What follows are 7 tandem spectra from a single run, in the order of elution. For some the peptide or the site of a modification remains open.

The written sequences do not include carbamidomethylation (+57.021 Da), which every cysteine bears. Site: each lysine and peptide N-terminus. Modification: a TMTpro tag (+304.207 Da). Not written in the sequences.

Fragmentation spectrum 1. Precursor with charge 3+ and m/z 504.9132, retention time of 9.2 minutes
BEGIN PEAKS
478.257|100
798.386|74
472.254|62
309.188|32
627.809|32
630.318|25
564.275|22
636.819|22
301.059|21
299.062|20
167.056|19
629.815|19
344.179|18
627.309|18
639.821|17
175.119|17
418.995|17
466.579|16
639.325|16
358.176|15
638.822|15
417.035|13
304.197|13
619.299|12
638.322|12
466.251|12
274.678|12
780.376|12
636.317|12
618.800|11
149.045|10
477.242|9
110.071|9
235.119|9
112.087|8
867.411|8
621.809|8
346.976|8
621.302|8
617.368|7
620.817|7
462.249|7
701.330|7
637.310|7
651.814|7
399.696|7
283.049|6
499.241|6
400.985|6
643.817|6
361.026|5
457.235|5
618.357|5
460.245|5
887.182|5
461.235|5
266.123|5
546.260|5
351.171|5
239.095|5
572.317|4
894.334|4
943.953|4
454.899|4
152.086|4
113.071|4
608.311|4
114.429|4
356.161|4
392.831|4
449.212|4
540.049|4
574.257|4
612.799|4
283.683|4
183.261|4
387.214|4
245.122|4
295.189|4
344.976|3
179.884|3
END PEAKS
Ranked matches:
- SRS(ph)PHSSQSR (prob. 98%)
Molecular formula: C51[13C]7H99N20[15N]2O23P | Precursor mass error: +0.7 ppm | Source protein: Msx2-interacting protein (SPEN, Q96T58) | Organism: Homo sapiens | Measured neutral mass: 1511.718 Da
Fragment annotation: 175.12 is y1, 477.24 is y4, 564.28 is y5, 701.33 is y6, 351.17 is y6++, 798.39 is y7, 399.70 is y7++, 274.68 is b2++, 358.18 is b3++, 245.12 is y2-NH3, 546.26 is y5-H2O, 780.38 is y7-H2O, 867.41 is y8-H3PO4, 617.37 is b3-H3PO4, 309.19 is b3-H3PO4++, 620.82 is b9-H3PO4++, 472.25 is prec-H3PO4+++, 499.24 is prec-NH3+++, 110.07 is imm. H, 112.09 is imm. R-NH3

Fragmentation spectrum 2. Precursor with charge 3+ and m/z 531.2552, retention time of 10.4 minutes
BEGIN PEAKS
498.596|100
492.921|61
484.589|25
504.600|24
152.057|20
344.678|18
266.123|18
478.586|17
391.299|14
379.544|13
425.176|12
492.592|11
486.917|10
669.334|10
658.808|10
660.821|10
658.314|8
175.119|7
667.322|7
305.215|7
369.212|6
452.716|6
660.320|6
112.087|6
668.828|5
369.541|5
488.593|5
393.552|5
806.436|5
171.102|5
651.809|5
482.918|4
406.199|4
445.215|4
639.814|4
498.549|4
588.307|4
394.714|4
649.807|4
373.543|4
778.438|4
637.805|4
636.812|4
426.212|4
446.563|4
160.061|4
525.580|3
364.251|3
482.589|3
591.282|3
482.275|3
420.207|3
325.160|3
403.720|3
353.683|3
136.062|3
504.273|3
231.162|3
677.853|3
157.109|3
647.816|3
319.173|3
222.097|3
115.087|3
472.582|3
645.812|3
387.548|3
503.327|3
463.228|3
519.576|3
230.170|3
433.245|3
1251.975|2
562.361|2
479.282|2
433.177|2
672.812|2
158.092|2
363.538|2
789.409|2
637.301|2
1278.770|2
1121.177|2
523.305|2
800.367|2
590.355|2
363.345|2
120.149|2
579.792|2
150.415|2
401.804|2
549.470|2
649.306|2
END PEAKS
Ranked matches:
- RESES(ph)RGSSGR (prob. 80%)
- RESESRGS(ph)SGR (prob. 20%)
The peaks do not settle the modification site.
Source protein: Ubiquitin carboxyl-terminal hydrolase 39 (USP39, Q53GS9) | Organism: Homo sapiens | Measured neutral mass: 1590.744 Da
Fragment annotation (first sequence): 175.12 is y1, 319.17 is y3, 463.23 is y5, 231.16 is b1++, 590.36 is b2, 806.44 is b4, 403.72 is b4++, 637.30 is b8++, 157.11 is y1-H2O, 158.09 is y1-NH3, 445.22 is y5-H2O, 344.68 is y7-H3PO4++, 452.72 is y9-H3PO4++, 789.41 is b4-NH3, 394.71 is b4-H2O++, 588.31 is b8-H3PO4++, 562.36 is a2, 778.44 is a4, 498.60 is prec-H3PO4+++, 525.58 is prec-NH3+++, 112.09 is imm. R-NH3, 305.22 is intact tag

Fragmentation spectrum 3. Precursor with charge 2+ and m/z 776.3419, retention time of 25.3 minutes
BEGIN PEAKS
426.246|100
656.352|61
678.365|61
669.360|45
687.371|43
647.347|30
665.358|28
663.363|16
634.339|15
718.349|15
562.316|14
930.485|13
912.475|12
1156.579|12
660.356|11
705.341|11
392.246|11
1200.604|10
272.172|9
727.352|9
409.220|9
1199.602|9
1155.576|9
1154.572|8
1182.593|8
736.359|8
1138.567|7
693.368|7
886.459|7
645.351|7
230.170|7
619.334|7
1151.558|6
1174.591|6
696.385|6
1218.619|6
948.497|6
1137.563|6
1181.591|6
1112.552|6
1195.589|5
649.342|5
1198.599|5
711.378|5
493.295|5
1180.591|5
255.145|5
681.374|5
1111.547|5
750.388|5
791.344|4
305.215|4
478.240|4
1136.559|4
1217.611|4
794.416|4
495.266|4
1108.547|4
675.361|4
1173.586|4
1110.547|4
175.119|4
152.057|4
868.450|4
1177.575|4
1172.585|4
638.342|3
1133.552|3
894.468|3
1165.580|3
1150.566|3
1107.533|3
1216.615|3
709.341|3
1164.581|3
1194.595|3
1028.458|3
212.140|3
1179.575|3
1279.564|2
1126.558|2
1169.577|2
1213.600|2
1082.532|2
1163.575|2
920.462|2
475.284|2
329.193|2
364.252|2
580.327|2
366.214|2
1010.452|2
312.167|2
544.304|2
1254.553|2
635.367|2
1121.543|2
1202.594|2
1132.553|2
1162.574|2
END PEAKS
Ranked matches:
- STS(ph)TPTS(ph)PGPR (prob. 55%)
- STST(ph)PTS(ph)PGPR (prob. 45%)
The peaks do not settle the modification site.
Source protein: Ataxin-2-like protein (ATXN2L, Q8WWM7) | Organism: Homo sapiens | Measured neutral mass: 1550.669 Da
Fragment annotation (first sequence): 175.12 is y1, 272.17 is y2, 329.19 is y3, 426.25 is y4, 791.34 is y7, 392.25 is b1, 493.30 is b2, 255.15 is y2-NH3, 312.17 is y3-NH3, 409.22 is y4-NH3, 495.27 is y5-H3PO4, 693.37 is y7-H3PO4, 794.42 is y8-H3PO4, 475.28 is b2-H2O, 562.32 is b3-H3PO4, 663.36 is b4-H3PO4, 1028.46 is b7-H3PO4, 364.25 is a1, 727.35 is prec-H3PO4++, 305.22 is intact tag

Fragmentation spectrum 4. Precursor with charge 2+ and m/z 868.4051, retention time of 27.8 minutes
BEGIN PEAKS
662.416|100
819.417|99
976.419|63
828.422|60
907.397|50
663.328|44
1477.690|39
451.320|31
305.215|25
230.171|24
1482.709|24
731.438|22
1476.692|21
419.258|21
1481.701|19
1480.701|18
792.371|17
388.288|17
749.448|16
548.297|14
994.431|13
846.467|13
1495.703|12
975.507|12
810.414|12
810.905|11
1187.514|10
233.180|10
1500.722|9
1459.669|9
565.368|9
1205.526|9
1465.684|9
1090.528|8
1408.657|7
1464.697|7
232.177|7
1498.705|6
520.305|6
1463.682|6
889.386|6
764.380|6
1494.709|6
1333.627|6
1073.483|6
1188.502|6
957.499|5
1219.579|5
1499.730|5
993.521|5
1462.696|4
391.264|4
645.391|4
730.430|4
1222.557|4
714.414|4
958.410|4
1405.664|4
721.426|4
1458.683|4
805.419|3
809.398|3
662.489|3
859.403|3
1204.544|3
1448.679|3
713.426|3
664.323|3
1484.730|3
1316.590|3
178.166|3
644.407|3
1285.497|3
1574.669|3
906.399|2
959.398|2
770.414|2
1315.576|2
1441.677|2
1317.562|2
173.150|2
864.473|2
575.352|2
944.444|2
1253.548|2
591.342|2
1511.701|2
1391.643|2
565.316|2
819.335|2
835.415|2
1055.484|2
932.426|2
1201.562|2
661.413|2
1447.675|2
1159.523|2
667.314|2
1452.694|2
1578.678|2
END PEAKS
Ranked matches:
- NEDEDS(ph)PNK (prob. 99%)
Molecular formula: C56[13C]14H113N14[15N]4O30P | Precursor mass error: -0.1 ppm | Source protein: Large ribosomal subunit protein eL31 (RPL31, P62899) | Organism: Homo sapiens | Measured neutral mass: 1734.796 Da
Fragment annotation: 451.32 is y1, 565.37 is y2, 662.42 is y3, 944.44 is y5, 1073.48 is y6, 1188.50 is y7, 1317.56 is y8, 419.26 is b1, 548.30 is b2, 663.33 is b3, 792.37 is b4, 907.40 is b5, 1285.50 is b8, 644.41 is y3-H2O, 645.39 is y3-NH3, 731.44 is y4-H3PO4, 846.47 is y5-H3PO4, 975.51 is y6-H3PO4, 1055.48 is y6-H2O, 1090.53 is y7-H3PO4, 1219.58 is y8-H3PO4, 889.39 is b5-H2O, 976.42 is b6-H3PO4, 1187.51 is b8-H3PO4, 391.26 is a1, 520.31 is a2, 764.38 is a4, 819.42 is prec-H3PO4++, 859.40 is prec-H2O++, 305.22 is intact tag

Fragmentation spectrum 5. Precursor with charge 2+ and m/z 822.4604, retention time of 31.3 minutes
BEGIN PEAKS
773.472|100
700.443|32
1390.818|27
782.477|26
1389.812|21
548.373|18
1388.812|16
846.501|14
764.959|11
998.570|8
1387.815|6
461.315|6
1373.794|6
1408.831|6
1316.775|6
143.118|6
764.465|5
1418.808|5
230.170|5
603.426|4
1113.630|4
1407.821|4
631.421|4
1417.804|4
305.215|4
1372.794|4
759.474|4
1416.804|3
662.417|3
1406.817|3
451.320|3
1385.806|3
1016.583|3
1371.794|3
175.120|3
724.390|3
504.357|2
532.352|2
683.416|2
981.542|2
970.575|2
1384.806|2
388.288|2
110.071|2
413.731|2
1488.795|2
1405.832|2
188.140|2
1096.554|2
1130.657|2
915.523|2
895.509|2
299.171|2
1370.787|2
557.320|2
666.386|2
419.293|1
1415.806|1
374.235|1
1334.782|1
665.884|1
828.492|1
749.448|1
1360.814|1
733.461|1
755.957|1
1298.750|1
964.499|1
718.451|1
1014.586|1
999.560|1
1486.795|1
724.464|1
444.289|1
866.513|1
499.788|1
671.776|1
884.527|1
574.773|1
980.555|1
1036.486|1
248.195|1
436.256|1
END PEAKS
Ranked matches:
- RAVS(ph)PSNPK (prob. 99%)
Molecular formula: C56[13C]14H121N16[15N]4O22P | Precursor mass error: +0.6 ppm | Source protein: Ensconsin (MAP7, Q14244) | Organism: Homo sapiens | Measured neutral mass: 1642.906 Da
Fragment annotation: 451.32 is y1, 548.37 is y2, 662.42 is y3, 749.45 is y4, 846.50 is y5, 461.32 is b1, 532.35 is b2, 631.42 is b3, 1096.55 is b7, 828.49 is y5-H2O, 915.52 is y6-H3PO4, 1014.59 is y7-H3PO4, 700.44 is b4-H3PO4, 884.53 is b6-H3PO4, 964.50 is b6-H2O, 998.57 is b7-H3PO4, 499.79 is b7-H3PO4++, 504.36 is a2, 603.43 is a3, 773.47 is prec-H3PO4++, 305.22 is intact tag

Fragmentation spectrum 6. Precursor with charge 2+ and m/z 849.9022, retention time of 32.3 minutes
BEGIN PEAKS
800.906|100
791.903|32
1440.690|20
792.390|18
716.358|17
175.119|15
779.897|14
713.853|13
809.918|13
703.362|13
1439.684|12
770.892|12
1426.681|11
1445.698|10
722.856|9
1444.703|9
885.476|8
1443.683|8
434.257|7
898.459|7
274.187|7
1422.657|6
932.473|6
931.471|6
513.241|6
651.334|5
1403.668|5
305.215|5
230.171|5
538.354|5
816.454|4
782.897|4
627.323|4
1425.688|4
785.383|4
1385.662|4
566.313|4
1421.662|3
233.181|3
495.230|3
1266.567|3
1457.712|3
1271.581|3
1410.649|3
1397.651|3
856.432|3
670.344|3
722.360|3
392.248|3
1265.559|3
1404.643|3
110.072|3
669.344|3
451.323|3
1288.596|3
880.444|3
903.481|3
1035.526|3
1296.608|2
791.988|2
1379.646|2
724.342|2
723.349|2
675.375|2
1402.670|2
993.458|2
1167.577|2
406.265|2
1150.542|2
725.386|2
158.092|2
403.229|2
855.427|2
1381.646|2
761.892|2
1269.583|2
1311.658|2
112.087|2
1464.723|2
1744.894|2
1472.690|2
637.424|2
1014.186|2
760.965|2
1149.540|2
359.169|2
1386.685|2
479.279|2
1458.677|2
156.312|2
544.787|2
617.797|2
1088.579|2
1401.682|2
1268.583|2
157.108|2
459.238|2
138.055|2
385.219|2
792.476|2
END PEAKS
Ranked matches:
- SSSHLS(ph)PSEEVR (prob. 98%)
Molecular formula: C61[13C]7H113N18[15N]2O28P | Precursor mass error: -2.8 ppm | Source protein: Protein TASOR 2 (TASOR2, Q5VWN6) | Organism: Homo sapiens | Measured neutral mass: 1697.790 Da
Fragment annotation: 175.12 is y1, 274.19 is y2, 403.23 is y3, 716.36 is y6, 392.25 is b1, 479.28 is b2, 566.31 is b3, 816.45 is b5, 157.11 is y1-H2O, 158.09 is y1-NH3, 385.22 is y3-H2O, 785.38 is y7-H3PO4, 898.46 is y8-H3PO4, 1035.53 is y9-H3PO4, 885.48 is b6-H3PO4, 110.07 is imm. H, 112.09 is imm. R-NH3, 305.22 is intact tag

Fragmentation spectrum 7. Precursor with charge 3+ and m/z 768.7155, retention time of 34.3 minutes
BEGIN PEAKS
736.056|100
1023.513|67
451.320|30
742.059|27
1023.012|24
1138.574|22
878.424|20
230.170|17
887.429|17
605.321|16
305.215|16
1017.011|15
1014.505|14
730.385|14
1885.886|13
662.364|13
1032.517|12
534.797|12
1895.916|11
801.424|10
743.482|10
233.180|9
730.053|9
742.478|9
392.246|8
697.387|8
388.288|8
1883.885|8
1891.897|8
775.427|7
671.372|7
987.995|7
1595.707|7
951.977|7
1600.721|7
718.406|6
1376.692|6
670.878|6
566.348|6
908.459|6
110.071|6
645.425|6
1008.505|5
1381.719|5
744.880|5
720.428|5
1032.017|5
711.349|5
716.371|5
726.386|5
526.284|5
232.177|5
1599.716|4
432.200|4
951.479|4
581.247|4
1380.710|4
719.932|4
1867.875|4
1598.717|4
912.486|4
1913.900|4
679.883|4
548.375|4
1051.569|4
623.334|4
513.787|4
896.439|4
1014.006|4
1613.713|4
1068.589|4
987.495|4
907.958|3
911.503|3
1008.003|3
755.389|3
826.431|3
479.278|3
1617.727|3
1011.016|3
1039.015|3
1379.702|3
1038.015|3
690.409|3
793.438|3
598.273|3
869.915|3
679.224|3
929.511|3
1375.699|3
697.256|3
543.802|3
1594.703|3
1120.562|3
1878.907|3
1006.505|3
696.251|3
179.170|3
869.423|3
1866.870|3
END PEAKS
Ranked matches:
- SSGS(ph)LGHRPSQEMDK (prob. 95%)
Molecular formula: C80[13C]14H157N24[15N]4O34PS | Precursor mass error: +0.9 ppm | Source protein: Centrosomal protein of 170 kDa (CEP170, Q5SW79) | Organism: Homo sapiens | Measured neutral mass: 2303.125 Da
Fragment annotation: 451.32 is y1, 566.35 is y2, 697.39 is y3, 826.43 is y4, 1138.57 is y7, 716.37 is y9++, 744.88 is y10++, 801.42 is y11++, 392.25 is b1, 479.28 is b2, 1023.51 is y6-H2O, 1120.56 is y7-H2O, 907.96 is y14-H3PO4++, 605.32 is b4-H3PO4, 718.41 is b5-H3PO4, 775.43 is b6-H3PO4, 912.49 is b7-H3PO4, 1068.59 is b8-H3PO4, 534.80 is b8-H3PO4++, 755.39 is b12-H3PO4++, 878.42 is b14-H3PO4++, 736.06 is prec-H3PO4+++, 110.07 is imm. H, 305.22 is intact tag, 908.46 is y14-H3PO4++ M+1

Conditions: The biological source of the sample is Homo sapiens. Experimental condition: strain: HEC-50B; material: cells; time: 12 days culture; extract: phosphopeptides (Fe-NTA enrichment); mixed conditions: wild type and MAPK14 knockout, 2D monolayer and 3D spheroid; fraction: 3. Peptides were generated by digestion with trypsin. Instrument and fragmentation method: Orbitrap Exploris 480, HCD.